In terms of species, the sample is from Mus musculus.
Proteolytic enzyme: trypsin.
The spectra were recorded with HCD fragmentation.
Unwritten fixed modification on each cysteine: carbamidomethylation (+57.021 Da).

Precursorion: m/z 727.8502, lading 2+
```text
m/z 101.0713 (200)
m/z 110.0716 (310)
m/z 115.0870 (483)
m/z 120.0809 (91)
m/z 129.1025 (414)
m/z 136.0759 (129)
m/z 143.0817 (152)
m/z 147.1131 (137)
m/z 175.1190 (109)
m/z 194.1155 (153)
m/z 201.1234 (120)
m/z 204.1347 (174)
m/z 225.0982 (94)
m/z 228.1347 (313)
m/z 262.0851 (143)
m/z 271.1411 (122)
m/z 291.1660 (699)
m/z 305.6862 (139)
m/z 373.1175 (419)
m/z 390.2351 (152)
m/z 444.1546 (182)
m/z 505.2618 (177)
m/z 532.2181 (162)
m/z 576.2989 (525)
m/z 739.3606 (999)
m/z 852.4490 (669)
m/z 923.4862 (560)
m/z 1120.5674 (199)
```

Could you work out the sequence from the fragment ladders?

The precursor sits at m/z 727.8502 with charge 2+, so the neutral mass is 1453.686 Da.

y-ion ladder, read starting at the C-terminus, from H2O plus a proton (19.018):
y1 147.1131: +128.0953 = K
y2 204.1347: +57.0216 = G
y3 291.1660: +87.0313 = S
y4 390.2351: +99.0691 = V
y5 505.2618: +115.0267 = D
y6 576.2989: +71.0371 = A
y7 739.3606: +163.0617 = Y
y8 852.4490: +113.0884 = L/I
y9 923.4862: +71.0372 = A
What is left from the last y ion to MH+: 531.21 = unidentified residues

b series, read from the N-terminus, beginning at a proton (1.007):
b? 143.0817: +142.0744 = tentatively A + A
b? 271.1411: +128.0594 = Q
b? 532.2181: +261.0770 = a gap that may be C(+57.02) + T, or M(+15.99) + N (this step gives no order)

Partial sequence: <gap 142.0744>Q<gap 261.0770>ALYADVSGK. L stands for leucine or isoleucine, which have the same mass.

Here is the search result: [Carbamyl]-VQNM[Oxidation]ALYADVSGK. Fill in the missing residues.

142.0744: [Carbamyl]-V, 142.074 by calculation
261.0770: NM[Oxidation], 261.078 by calculation
Calculated mass 1453.687 Da; observed 1453.686 Da.

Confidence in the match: 90%
Peak assignments: 101.0713 -> immonium Q; 115.0870 -> a1; 129.1025 -> y1-H2O; 136.0759 -> immonium Y; 143.0817 -> b1; 147.1131 -> y1; 204.1347 -> y2; 262.0851 -> int(NM[Oxidation]); 271.1411 -> b2; 291.1660 -> y3; 390.2351 -> y4; 505.2618 -> y5; 532.2181 -> b4; 576.2989 -> y6; 739.3606 -> y7; 852.4490 -> y8; 923.4862 -> y9; 1120.5674 -> y11-CH4SO